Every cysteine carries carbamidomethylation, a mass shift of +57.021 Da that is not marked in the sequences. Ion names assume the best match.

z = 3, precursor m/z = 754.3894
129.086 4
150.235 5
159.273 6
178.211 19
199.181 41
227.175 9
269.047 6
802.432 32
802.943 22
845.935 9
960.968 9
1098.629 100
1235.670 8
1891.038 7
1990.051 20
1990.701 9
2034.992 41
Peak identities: 1098.629 -> y10, 1235.670 -> y11 +H, 802.432 -> y15^2, 845.935 -> y16^2 +S, 960.968 -> y18^2 +DD, 2034.992 -> y19 +N, 227.175 -> b2 +IL, 199.181 -> a2
Best match: ILNDDSPAAEHPLGVLTTQNR
Confidence: 0.90
Not ruled out: -
Elemental formula: C96H157N29O34
Monoisotopic mass: 2260.1448 Da
Mass error: +0.7 ppm
Share of listed intensity explained: 72%
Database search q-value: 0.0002
Measured neutral mass: 2260.146 Da

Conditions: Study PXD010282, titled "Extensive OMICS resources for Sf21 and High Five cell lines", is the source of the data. Species listed for the study: Spodoptera frugiperda and Trichoplusia ni. Recorded for this sample: strain: High Five; material: cells; extract: tryptic peptides, high pH reversed-phase prefractionated; method: MaxQuant Andromeda peak list, HCD FTMS. Protease for the digest: trypsin. These are deconvoluted peaks, so an ion of higher charge, the precursor included, can appear at its 1+ m/z.